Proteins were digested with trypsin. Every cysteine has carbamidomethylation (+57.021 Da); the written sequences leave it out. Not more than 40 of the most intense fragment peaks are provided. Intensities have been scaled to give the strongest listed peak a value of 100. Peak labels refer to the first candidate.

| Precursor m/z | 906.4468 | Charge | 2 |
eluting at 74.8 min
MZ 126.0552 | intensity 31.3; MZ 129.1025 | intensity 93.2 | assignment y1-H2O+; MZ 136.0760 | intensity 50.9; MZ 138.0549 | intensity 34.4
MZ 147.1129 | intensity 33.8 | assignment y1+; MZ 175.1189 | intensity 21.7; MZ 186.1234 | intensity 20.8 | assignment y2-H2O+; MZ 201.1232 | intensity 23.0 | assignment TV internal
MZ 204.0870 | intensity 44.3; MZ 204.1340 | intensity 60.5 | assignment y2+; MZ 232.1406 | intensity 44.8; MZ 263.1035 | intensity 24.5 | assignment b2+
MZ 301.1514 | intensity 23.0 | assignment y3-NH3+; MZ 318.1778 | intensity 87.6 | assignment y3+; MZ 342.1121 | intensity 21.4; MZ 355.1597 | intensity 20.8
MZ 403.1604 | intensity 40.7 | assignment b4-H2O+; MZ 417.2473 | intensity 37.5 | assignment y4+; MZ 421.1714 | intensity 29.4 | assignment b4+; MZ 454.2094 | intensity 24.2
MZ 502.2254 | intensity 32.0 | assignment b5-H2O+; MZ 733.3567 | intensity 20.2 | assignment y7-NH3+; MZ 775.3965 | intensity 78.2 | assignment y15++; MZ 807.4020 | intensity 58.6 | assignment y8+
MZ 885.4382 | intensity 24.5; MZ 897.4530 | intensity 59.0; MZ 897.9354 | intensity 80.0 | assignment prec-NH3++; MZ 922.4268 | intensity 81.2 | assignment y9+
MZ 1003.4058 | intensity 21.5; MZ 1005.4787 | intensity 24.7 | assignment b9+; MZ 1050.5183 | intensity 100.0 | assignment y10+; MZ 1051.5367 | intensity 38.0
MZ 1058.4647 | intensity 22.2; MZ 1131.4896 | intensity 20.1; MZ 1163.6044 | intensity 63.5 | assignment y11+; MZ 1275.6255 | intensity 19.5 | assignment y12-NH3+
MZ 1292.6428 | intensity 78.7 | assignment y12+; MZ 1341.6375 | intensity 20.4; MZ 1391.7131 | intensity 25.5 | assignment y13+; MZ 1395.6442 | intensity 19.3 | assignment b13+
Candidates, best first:
1. FDGTVELKDGGFEVNGK, 0.99
PTMs: none; Error: +2.9 ppm; Share of listed intensity explained: 70%